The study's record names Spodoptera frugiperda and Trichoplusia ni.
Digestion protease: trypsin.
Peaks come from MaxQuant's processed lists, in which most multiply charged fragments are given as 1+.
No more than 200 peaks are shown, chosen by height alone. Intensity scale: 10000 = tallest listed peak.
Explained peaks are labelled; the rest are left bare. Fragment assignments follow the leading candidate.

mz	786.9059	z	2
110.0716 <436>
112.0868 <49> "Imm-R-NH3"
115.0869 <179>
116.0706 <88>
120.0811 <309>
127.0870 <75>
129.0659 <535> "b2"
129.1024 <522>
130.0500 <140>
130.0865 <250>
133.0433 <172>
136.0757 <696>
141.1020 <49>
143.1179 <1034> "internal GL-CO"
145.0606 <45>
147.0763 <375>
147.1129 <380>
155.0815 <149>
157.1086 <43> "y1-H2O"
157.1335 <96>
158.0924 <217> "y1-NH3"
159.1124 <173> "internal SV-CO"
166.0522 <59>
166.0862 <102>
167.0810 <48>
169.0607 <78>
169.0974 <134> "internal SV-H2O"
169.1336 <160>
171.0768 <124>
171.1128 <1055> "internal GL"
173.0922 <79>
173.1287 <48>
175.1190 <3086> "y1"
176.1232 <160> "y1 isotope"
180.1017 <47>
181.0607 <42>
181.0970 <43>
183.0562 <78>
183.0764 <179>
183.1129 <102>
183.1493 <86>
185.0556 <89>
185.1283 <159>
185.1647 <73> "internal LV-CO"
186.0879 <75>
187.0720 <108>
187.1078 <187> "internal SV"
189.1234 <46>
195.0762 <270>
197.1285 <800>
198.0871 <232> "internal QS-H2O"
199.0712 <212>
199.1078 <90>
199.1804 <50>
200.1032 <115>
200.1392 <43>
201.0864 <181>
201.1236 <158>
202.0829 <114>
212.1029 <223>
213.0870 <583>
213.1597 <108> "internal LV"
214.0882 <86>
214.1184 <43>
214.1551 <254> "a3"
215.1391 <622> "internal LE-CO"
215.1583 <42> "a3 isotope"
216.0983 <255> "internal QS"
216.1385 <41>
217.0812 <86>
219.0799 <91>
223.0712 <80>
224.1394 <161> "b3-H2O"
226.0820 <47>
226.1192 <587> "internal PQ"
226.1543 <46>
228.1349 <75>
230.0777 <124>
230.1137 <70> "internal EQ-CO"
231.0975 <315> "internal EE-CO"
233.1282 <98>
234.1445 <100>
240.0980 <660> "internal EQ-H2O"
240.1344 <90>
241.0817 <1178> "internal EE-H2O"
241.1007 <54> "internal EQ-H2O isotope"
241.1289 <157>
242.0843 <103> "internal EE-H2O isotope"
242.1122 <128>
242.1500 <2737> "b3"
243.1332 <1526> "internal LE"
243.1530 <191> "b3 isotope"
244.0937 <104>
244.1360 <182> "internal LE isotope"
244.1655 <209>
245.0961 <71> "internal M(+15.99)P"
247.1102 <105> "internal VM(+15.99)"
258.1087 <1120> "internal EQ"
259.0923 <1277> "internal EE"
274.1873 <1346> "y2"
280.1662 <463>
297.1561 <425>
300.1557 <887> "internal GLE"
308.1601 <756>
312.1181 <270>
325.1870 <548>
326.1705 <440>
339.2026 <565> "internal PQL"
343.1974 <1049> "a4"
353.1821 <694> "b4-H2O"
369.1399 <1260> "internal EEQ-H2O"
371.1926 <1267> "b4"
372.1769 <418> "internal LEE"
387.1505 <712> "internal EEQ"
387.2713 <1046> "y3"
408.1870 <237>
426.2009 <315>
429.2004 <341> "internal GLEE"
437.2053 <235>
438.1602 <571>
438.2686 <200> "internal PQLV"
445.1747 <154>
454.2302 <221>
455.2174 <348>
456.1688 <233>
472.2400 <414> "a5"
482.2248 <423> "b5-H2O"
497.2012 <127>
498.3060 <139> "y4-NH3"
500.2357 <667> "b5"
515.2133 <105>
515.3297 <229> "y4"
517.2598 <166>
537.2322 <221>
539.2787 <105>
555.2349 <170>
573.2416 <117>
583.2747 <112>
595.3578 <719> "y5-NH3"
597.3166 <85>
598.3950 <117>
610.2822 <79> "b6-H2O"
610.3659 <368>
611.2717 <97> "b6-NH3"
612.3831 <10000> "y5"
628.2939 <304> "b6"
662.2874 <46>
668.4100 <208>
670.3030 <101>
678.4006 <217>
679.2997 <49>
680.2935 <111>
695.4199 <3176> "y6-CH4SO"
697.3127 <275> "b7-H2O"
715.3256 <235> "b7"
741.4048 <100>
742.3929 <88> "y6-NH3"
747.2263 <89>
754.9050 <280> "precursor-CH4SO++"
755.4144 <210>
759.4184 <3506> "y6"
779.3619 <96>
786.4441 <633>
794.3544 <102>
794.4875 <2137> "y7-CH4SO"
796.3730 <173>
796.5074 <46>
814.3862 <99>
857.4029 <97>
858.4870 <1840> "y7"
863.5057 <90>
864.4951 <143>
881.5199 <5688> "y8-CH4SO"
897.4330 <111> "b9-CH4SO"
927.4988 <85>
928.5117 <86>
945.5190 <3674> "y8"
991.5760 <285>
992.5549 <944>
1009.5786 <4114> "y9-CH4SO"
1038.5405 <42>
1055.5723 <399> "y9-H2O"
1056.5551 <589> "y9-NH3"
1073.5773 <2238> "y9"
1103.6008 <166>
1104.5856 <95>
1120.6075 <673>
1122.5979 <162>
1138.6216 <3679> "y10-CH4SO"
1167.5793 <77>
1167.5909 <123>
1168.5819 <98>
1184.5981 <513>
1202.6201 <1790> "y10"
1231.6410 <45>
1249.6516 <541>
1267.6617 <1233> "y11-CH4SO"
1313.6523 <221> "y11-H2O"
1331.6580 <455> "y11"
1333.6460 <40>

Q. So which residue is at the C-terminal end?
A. Arginine, symbol R.

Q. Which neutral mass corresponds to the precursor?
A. The calculation (m/z − 1.00728) × 2 returns 1571.797 Da.

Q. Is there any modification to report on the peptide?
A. Yes (oxidation on M9).

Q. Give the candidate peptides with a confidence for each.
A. AGLEEQSVM(+15.99)PQLVR
Match confidence: 0.99

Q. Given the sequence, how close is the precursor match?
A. Theory gives m/z 786.9061; the error is then -0.3 ppm.

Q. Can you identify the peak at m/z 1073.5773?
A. At m/z 1073.5773 the ion is y9, which denotes the last 9 residues (QSVMPQLVR), charge 1+.

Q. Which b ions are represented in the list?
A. b2, b3, b4, b5, b6 and b7.